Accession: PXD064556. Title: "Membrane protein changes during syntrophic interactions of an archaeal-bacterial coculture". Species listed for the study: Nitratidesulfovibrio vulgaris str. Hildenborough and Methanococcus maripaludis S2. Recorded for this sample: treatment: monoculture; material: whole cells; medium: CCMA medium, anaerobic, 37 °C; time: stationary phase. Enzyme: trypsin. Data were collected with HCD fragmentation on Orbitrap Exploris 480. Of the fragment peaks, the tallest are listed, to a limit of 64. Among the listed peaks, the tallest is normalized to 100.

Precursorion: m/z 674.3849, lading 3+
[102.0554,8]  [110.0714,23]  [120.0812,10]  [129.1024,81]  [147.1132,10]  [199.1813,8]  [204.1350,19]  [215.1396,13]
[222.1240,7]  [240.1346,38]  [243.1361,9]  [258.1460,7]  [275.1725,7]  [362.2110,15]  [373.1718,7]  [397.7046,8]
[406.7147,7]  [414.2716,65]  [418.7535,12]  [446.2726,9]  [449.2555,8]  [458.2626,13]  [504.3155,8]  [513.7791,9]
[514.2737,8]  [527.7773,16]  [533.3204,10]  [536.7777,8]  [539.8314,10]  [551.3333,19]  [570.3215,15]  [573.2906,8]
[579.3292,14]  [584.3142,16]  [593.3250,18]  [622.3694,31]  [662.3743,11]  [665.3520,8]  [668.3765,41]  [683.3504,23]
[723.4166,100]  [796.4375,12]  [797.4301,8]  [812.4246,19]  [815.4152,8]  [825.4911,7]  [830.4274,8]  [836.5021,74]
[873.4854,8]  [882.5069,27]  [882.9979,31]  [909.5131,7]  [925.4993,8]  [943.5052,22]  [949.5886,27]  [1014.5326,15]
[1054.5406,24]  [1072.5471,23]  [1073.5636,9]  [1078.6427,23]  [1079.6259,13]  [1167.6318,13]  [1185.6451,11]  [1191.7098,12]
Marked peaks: y1 +K (147.1132) | y2 +G (204.1350) | y4 +PL (414.2716) | y5 +H (551.3333) | y6 +A (622.3694) | y7 +T (723.4166) | y7^2 (362.2110) | y8 +L (836.5021) | y8^2 (418.7535) | y9 +I (949.5886) | y10 +E (1078.6427) | y11 +L (1191.7098) | y16^2 (882.5069) | b2 +EK (258.1460) | b3 +D (373.1718) | b7 (830.4274) | b8 +L (943.5052) | b9 +E (1072.5471) | b9^2 (536.7777) | b10 +I (1185.6451) | b10^2 (593.3250) | b16^2 (909.5131) | y1-H2O (129.1024) | y16-H2O^2 (873.4854) | b2-H2O (240.1346) | b7-H2O (812.4246) | b7-H2O^2 (406.7147) | b8-H2O (925.4993) | b9-H2O (1054.5406) | b9-H2O^2 (527.7773) | b10-H2O (1167.6318) | b10-H2O^2 (584.3142) | a1 (102.0554) | prec-H2O^3 (668.3765) | internal LT (215.1396) | internal LE (243.1361) | internal SEKI (458.2626) | H immonium (110.0714)
Possible sequences:
- EKDSEKILEILTAHPLGK | 99%
Elemental formula: C90H153N23O29; Error: +6.1 ppm; Bonds covered: 12 of 17; Source protein: Hydrogenase expression/formation protein (hypE, Q6M0J6); Observed mass: 2020.133 Da